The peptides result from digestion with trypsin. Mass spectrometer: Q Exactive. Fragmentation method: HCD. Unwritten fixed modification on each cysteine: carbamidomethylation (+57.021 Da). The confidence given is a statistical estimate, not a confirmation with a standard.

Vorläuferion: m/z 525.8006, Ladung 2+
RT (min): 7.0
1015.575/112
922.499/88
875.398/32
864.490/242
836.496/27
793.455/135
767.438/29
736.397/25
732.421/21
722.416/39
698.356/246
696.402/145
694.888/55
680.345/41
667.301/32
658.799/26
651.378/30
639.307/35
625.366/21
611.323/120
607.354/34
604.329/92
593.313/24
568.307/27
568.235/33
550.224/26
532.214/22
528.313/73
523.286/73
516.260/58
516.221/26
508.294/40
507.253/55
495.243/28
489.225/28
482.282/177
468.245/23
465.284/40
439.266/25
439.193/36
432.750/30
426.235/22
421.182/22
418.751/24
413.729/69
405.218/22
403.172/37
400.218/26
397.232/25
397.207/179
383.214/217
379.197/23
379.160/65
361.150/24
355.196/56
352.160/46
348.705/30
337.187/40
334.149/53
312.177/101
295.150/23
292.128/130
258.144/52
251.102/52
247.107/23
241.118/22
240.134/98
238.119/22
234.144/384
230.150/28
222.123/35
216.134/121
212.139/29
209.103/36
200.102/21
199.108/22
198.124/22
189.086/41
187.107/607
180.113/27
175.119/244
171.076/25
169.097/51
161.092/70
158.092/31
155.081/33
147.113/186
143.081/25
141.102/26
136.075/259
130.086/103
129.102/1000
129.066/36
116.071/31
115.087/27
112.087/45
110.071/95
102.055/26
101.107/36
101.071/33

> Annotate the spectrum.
{"a1": 101.11, "imm E": 102.06, "y2-H2O": 169.10, "y2": 187.11, "a2": 230.15, "b2-H2O": 240.13, "b2-NH3": 241.12, "b2": 258.14, "y4-H2O": 337.19, "b7^2+": 348.71, "y4": 355.20, "b8^2+": 397.23, "b4": 400.22, "y5": 426.24, "b9^2+": 432.75, "y6": 523.29, "b5": 528.31, "b6-H2O": 607.35, "b6": 625.37, "y7": 651.38, "b7": 696.40, "y8": 722.42, "b8": 793.46, "a9": 836.50, "b9": 864.49, "y10": 922.50}

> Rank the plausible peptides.
1. KEAAKPAPAPA | 99%